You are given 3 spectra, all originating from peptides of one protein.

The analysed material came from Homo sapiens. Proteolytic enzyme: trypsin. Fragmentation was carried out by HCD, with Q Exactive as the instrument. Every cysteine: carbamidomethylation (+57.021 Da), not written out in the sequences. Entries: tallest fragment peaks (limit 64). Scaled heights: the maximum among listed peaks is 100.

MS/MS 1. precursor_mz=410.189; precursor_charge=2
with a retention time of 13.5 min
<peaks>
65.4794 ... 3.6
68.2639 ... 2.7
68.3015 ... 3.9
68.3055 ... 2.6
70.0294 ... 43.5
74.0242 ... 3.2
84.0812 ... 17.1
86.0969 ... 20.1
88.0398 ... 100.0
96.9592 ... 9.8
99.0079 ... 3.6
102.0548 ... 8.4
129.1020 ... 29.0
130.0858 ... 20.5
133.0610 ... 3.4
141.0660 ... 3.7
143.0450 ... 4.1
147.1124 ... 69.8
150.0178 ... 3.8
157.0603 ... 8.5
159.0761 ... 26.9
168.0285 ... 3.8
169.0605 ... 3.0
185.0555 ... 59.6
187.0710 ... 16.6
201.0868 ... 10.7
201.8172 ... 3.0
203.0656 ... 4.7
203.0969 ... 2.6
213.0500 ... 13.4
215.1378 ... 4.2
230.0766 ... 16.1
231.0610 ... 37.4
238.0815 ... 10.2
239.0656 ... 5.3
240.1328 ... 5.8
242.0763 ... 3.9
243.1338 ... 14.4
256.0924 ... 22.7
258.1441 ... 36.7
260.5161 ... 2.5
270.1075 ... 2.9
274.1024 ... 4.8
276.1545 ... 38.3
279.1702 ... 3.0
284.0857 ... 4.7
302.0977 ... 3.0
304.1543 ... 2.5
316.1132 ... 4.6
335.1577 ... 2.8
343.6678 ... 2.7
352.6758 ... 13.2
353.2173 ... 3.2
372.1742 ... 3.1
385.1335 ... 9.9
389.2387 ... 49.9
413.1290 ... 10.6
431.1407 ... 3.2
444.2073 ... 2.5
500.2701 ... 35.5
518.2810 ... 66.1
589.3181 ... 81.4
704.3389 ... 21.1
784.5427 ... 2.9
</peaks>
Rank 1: DN[+0.9840]AELEK
Conf.: 0.99
Not ruled out: none in contention
Peak identities: 84.0812 -> Imm-K-NH3 | 86.0969 -> Imm-L/I | 88.0398 -> a_1 | 102.0548 -> Imm-E | 129.1020 -> y_1-H2O | 130.0858 -> y_1-NH3 | 147.1124 -> y_1 | 159.0761 -> N[+0.9840]A-CO internal | 187.0710 -> N[+0.9840]A internal | 201.0868 -> AE internal | 203.0656 -> a_2 | 213.0500 -> b_2-H2O | 215.1378 -> EL-CO internal | 231.0610 -> b_2 | 243.1338 -> EL internal | 258.1441 -> y_2-H2O | 274.1024 -> a_3 | 276.1545 -> y_2 | 284.0857 -> b_3-H2O | 302.0977 -> b_3 | 316.1132 -> N[+0.9840]AE internal | 343.6678 -> y_6-H2O^2 | 352.6758 -> y_6^2 | 372.1742 -> ELE internal | 389.2387 -> y_3 | 413.1290 -> b_4-H2O | 431.1407 -> b_4 | 500.2701 -> y_4-H2O | 518.2810 -> y_4 | 589.3181 -> y_5 | 704.3389 -> y_6

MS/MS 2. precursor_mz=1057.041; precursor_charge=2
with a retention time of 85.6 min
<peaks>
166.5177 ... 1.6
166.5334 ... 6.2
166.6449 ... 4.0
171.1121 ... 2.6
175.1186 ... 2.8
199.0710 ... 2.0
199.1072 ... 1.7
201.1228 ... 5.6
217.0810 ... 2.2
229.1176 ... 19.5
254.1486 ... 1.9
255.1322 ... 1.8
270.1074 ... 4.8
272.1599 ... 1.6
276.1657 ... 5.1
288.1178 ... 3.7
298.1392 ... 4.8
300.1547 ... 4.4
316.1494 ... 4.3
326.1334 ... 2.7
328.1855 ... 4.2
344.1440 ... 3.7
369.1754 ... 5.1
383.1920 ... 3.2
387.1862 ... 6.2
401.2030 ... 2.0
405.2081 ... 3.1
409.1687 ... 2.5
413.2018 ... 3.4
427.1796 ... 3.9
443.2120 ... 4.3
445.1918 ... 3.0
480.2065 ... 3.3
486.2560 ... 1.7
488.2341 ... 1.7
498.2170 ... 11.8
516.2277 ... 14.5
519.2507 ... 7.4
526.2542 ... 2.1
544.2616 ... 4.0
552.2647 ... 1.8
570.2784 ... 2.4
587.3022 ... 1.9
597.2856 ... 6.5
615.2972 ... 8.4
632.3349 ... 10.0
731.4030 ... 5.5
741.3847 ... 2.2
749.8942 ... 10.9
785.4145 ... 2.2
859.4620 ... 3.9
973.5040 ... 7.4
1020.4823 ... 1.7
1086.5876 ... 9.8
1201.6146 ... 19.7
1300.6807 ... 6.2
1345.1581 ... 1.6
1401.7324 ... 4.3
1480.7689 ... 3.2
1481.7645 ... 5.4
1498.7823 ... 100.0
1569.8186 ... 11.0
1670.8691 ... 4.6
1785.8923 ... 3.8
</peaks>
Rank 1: VEVDTAPTVDLNQVLNETR
Conf.: 0.99
Not ruled out: none in contention
Peak identities: 171.1121 -> PT-CO internal | 175.1186 -> y_1 | 199.0710 -> DT-H2O internal | 199.1072 -> PT internal | 201.1228 -> a_2 | 217.0810 -> DT internal | 229.1176 -> b_2 | 270.1074 -> DTA-H2O internal | 276.1657 -> y_2 | 288.1178 -> DTA internal | 298.1392 -> VDT-H2O internal | 316.1494 -> VDT internal | 326.1334 -> EVD-H2O internal | 328.1855 -> b_3 | 344.1440 -> EVD internal | 387.1862 -> VDTA internal | 405.2081 -> y_3 | 413.2018 -> PTVD internal | 443.2120 -> b_4 | 445.1918 -> EVDT internal | 519.2507 -> y_4 | 526.2542 -> b_5-H2O | 544.2616 -> b_5 | 587.3022 -> a_6 | 597.2856 -> b_6-H2O | 615.2972 -> b_6 | 632.3349 -> y_5 | 731.4030 -> y_6 | 741.3847 -> y_13-NH3^2 | 749.8942 -> y_13^2 | 785.4145 -> y_14^2 | 859.4620 -> y_7 | 973.5040 -> y_8 | 1086.5876 -> y_9 | 1201.6146 -> y_10 | 1300.6807 -> y_11 | 1401.7324 -> y_12 | 1480.7689 -> y_13-H2O | 1481.7645 -> y_13-H2O M+1 | 1498.7823 -> y_13 | 1569.8186 -> y_14 | 1670.8691 -> y_15 | 1785.8923 -> y_16

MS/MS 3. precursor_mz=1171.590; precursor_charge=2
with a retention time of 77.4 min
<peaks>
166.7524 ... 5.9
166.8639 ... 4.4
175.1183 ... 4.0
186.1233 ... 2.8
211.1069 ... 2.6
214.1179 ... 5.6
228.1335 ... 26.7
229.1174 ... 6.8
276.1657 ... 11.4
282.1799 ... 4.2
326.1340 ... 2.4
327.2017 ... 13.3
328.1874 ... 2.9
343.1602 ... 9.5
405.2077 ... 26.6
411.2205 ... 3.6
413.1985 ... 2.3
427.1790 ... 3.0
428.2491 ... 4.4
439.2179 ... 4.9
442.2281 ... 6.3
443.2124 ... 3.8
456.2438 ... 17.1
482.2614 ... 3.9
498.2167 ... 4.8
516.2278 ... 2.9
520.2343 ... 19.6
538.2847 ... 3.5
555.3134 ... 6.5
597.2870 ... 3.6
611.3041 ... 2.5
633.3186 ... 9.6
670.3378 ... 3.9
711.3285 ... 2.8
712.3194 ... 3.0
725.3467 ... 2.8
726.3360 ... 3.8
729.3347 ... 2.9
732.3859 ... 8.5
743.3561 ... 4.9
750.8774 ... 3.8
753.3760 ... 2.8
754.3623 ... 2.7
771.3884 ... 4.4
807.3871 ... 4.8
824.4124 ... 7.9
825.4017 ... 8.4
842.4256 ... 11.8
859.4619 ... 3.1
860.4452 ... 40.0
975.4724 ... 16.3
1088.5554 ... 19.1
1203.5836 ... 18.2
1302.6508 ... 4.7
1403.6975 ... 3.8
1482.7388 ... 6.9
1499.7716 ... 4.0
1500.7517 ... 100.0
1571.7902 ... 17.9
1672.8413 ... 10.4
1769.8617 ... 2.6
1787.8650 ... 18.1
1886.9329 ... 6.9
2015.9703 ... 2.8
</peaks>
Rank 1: LNVEVDTAPTVDLN[+0.9840]QVLN[+0.9840]ETR
Conf.: 0.90
Not ruled out: LNVEVDTAPTVDLNQ[+0.9840]VLN[+0.9840]ETR 0.05
Peak identities (top candidate): 175.1183 -> y_1 | 186.1233 -> NV-CO internal | 211.1069 -> b_2-NH3 | 214.1179 -> NV internal | 228.1335 -> b_2 | 229.1174 -> VE internal | 276.1657 -> y_2 | 327.2017 -> b_3 | 328.1874 -> VEV internal | 343.1602 -> NVE internal | 405.2077 -> y_3 | 428.2491 -> a_4 | 439.2179 -> b_4-NH3 | 442.2281 -> NVEV internal | 443.2124 -> VEVD internal | 456.2438 -> b_4 | 520.2343 -> y_4 | 538.2847 -> b_5-NH3 | 555.3134 -> b_5 | 633.3186 -> y_5 | 670.3378 -> b_6 | 732.3859 -> y_6 | 750.8774 -> y_13^2 | 753.3760 -> b_7-H2O | 754.3623 -> b_7-NH3 | 771.3884 -> b_7 | 824.4124 -> b_8-H2O | 825.4017 -> b_8-NH3 | 842.4256 -> b_8 | 860.4452 -> y_7 | 975.4724 -> y_8 | 1088.5554 -> y_9 | 1203.5836 -> y_10 | 1302.6508 -> y_11 | 1403.6975 -> y_12 | 1482.7388 -> b_14 | 1500.7517 -> y_13 | 1571.7902 -> y_14 | 1672.8413 -> y_15 | 1769.8617 -> y_16-H2O | 1787.8650 -> y_16 | 1886.9329 -> y_17 | 2015.9703 -> y_18

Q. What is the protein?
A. Keratin, type I cuticular Ha4 (KRT34, O76011).

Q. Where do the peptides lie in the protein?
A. DNAELEK (80-86), LNVEVDTAPTVDLNQVLNETR (209-229), VEVDTAPTVDLNQVLNETR (211-229).

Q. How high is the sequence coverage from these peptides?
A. Together they cover 28 out of 394 residues (7%).